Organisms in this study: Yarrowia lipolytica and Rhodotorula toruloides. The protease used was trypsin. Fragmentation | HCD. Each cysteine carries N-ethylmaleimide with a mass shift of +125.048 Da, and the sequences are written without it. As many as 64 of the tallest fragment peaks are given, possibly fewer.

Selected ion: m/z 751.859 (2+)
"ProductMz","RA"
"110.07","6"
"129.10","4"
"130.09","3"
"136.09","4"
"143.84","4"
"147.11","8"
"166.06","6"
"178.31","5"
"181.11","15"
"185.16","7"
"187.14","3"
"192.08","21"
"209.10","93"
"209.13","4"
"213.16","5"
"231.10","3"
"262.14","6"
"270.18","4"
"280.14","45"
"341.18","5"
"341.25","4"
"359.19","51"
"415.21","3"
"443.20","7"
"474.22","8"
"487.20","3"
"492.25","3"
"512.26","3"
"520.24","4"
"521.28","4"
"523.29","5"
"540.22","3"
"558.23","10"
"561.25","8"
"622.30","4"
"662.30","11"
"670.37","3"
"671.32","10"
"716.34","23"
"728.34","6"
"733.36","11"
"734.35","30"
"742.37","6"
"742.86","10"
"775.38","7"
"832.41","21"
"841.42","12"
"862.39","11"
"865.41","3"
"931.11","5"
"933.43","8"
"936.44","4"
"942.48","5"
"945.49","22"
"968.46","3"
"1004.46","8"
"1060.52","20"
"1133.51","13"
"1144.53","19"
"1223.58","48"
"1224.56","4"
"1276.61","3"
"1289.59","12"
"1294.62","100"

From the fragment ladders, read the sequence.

For the precursor at m/z 751.859 in charge state 2+, the neutral mass is 1501.703 Da.

Beginning at water plus a proton (19.018), read the y ions from the C-terminus:
y1 147.11: +128.09 = K
y2 262.14: +115.03 = D
y3 359.19: +97.05 = P
y4 474.22: +115.03 = D
y5 561.25: +87.03 = S
y6 662.30: +101.05 = T
y7 775.38: +113.08 = L/I
y8 832.41: +57.03 = G
y9 945.49: +113.08 = L/I
y10 1060.52: +115.03 = D
y11 1223.58: +163.06 = Y
y12 1294.62: +71.04 = A
Remaining mass between the last y ion and MH+: 208.09 = a gap consistent with A + H

b ladder, starting at 1.007 for a proton, read from the N-terminus:
b2 209.10: +208.09 = a gap consistent with A + H
b3 280.14: +71.04 = A
b4 443.20: +163.06 = Y
b5 558.23: +115.03 = D
b6 671.32: +113.09 = L/I
b7 728.34: +57.02 = G
b8 841.42: +113.08 = L/I
b9 942.48: +101.06 = T
b11 1144.53: +202.05 = a gap consistent with D + S
Gap between the last b ion and the whole peptide (MH+, less water): 340.17 = a gap that this step does not resolve

Reading, N- to C-terminus: <208.09>AYDLGLTSDPDK (unresolved stretches are given as masses). Read L as L or I.

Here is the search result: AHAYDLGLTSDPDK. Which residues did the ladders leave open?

- AH: calculated 208.096, observed 208.09
Calculated mass 1501.705 Da; observed 1501.703 Da.

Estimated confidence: very strong, 99%
Interpreted peaks: 147.11 y1; 262.14 y2; 359.19 y3; 474.22 y4; 561.25 y5; 662.30 y6; 775.38 y7; 832.41 y8; 945.49 y9; 1060.52 y10; 1223.58 y11; 1294.62 y12; 716.34 y13^2; 209.10 b2; 280.14 b3; 443.20 b4; 558.23 b5; 671.32 b6; 728.34 b7; 841.42 b8; 942.48 b9; 1144.53 b11; 129.10 y1-H2O; 130.09 y1-NH3; 341.18 y3-H2O; 1276.61 y12-H2O; 540.22 b5-H2O; 181.11 a2; 415.21 a4; 742.86 p-H2O^2; 487.20 int. HAYD; 110.07 immonium H